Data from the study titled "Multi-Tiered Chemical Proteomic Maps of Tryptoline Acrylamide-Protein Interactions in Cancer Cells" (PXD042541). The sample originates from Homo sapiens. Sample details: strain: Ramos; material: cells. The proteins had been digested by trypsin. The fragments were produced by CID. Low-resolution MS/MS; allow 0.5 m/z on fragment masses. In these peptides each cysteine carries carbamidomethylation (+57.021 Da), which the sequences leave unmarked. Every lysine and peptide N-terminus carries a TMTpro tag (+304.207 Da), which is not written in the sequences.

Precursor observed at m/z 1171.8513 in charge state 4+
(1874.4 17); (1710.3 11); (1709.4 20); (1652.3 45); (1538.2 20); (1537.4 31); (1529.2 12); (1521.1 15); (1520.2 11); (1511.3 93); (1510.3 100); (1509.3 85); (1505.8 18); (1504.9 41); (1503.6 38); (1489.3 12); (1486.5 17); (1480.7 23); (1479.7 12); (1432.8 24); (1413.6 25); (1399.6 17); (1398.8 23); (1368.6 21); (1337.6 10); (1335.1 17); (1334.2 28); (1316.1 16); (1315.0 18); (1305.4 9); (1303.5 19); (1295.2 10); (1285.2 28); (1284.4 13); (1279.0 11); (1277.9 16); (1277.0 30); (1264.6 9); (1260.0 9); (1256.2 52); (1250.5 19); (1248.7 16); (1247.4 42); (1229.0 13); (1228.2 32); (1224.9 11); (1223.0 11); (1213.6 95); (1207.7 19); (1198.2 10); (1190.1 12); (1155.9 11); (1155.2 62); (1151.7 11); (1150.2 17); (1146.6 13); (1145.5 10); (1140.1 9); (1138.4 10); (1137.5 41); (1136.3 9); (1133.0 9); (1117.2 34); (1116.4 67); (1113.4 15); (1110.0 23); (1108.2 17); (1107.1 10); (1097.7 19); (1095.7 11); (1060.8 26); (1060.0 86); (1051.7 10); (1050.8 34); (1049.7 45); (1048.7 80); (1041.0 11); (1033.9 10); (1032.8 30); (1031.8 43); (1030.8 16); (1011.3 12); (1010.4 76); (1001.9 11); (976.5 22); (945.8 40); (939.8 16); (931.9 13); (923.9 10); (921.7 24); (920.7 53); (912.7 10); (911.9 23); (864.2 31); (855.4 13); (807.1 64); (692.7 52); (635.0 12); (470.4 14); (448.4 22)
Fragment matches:
y3+ +CIR 448.4
y7+ 920.7
y8+ +Q 1048.7
y18++ 1284.4
y19++ +V 1334.2
y20++ +E 1398.8
b3++ +SKD 470.4
b6++ +EEA 635.0
b7++ +D 692.7
b9++ +ND 807.1
b10++ +N 864.2
b11++ +Y 945.8
b12++ +E 1010.4
b13++ +V 1060.0
b14++ +L 1116.4
b17++ +FNL 1303.5
y9-NH3+ 1146.6
y7+ 13C 921.7
y8+ 13C 1049.7
Putative IDs:
1. SKDEEADNDNYEVLFNLEELKLDQPFIDCIR, 99%
Modified residues: only the fixed ones
Monoisotopic mass: 4683.3836 Da
Matched intensity: 29%
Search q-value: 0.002
Protein match: Prolyl endopeptidase-like (PREPL, Q4J6C6)
Protein's organism: Homo sapiens
Neutral mass: 4683.376 Da
Order taken from the database: S1-D3, E4-A6, N8-D9, F15-L17, E18-D23, P25-D28, C29-R31